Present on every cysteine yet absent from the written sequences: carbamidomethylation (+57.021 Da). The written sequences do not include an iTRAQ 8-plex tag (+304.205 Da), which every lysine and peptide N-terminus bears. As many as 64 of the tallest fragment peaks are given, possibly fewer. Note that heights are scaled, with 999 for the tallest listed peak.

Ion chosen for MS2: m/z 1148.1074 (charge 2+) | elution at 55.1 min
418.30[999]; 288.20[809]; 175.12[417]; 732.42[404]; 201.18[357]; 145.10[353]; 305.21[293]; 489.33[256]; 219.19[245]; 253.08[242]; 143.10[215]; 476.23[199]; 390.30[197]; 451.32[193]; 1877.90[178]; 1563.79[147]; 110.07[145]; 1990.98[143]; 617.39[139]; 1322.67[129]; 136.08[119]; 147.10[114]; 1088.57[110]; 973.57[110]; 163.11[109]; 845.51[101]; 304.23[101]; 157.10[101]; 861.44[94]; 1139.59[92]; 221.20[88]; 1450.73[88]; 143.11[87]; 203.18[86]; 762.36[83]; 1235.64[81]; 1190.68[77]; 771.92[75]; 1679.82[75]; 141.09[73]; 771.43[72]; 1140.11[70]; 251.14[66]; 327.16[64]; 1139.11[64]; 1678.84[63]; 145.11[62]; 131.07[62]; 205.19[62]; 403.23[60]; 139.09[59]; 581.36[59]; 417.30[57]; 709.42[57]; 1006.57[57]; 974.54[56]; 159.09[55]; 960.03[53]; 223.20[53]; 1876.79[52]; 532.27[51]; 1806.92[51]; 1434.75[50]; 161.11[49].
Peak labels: 175.12 is y1+ +R, 288.20 is y2+ +L, 403.23 is y3+ +D, 532.27 is y4+ +E, 762.36 is y6+ +TE, 861.44 is y7+ +V, 1088.57 is y10+ +GGI, 1235.64 is y11+ +F, 1322.67 is y12+ +S, 1450.73 is y13+ +Q, 1563.79 is y14+ +I, 1678.84 is y15+ +D, 1806.92 is y16+ +Q, 1877.90 is y17+ +A, 418.30 is b1+ +L, 489.33 is b2+ +A, 617.39 is b3+ +Q, 732.42 is b4+ +D, 845.51 is b5+ +I, 973.57 is b6+ +Q, 1990.98 is b16-NH3+, 390.30 is a1+, 1139.11 is p-H2O++, 1139.59 is p-NH3++
Peptide matches:
1. LAQDIQSFGGIVTEEDLR (almost certain)
PTMs: only the fixed ones; Molecular formula: C93[13C]7H163N26[15N]O34; Matched intensity: 52%; Cleavages seen: 14 of 17; Observed mass: 2294.200 Da

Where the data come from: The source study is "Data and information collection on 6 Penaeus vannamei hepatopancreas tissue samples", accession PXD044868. The sample under study is from Penaeus vannamei. Hepatopancreas protein extraction, iTRAQ labelling of pooled subgroups (3 per group), LC-MS/MS on a Q Exactive HF. Conditions of this sample: material: hepatopancreas; treatment: white spot syndrome virus infection; time: 12 h post infection. The digesting enzyme was trypsin. Instrument of acquisition: Q Exactive HF.